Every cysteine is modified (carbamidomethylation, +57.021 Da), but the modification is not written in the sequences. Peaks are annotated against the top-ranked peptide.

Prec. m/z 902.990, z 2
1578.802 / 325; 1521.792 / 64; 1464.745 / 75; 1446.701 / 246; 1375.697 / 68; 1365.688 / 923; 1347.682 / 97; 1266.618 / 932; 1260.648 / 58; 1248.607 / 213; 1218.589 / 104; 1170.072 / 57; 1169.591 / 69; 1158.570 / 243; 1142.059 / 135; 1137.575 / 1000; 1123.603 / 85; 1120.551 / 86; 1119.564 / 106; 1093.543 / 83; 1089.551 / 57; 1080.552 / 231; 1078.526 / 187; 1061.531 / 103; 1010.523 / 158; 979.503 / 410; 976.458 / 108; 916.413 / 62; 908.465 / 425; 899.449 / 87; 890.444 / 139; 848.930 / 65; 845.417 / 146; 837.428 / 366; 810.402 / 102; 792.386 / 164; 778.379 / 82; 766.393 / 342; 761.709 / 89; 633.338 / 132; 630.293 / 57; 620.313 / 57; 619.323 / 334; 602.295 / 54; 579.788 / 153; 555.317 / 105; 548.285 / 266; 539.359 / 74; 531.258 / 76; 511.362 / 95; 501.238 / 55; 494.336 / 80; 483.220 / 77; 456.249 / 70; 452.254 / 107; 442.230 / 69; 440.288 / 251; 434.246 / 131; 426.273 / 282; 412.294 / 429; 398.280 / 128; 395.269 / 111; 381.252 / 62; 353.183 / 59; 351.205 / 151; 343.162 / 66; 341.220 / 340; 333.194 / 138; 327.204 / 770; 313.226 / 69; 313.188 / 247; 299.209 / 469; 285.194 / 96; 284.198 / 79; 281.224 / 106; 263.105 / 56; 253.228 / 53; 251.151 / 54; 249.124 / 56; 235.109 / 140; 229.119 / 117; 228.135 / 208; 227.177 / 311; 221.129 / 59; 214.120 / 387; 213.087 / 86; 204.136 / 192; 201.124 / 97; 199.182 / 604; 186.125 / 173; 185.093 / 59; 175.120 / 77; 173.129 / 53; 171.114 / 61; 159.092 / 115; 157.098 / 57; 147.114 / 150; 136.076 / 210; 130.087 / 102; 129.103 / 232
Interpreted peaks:
147.11 y1 +K
333.19 y2 +W
434.25 y3 +T
548.29 y4 +N
619.32 y5 +A
766.39 y6 +F
837.43 y7 +A
908.47 y8 +A
979.50 y9 +A
1080.55 y10 +T
1137.58 y11 +G
1266.62 y12 +E
1365.69 y13 +V
1464.75 y14 +V
1578.80 y16 +GG
227.18 b2 +IL
284.20 b3 +G
341.22 b4 +G
440.29 b5 +V
539.36 b6 +V
129.10 y1-H2O
130.09 y1-NH3
531.26 y4-NH3
602.30 y5-NH3
1119.56 y11-H2O
1120.55 y11-NH3
1248.61 y12-H2O
1347.68 y13-H2O
199.18 a2
313.23 a4
412.29 a5
511.36 a6
157.10 int GV
171.11 int LG
201.12 int VE-CO
214.12 int GGV
228.14 int LGG
229.12 int VE
313.19 int GGVV
327.20 int LGGV
159.09 imm W
Leading candidate: ILGGVVEGTAAAFANTWK (prob. 0.99)
PTMs: none; Chemical formula: C83H129N21O24; Intensity explained: 63%; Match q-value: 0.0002; Neutral mass: 1803.965 Da

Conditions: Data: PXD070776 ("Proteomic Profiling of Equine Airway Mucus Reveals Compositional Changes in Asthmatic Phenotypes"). Taxonomy: Equus caballus. Sample conditions: material: airway mucus from bronchoalveolar lavage fluid; extract: Alcian Blue precipitated mucus pellet, FASP tryptic digest. The peptides come from proteins digested with trypsin. Acquisition details: instrument Q Exactive HF, fragmentation HCD.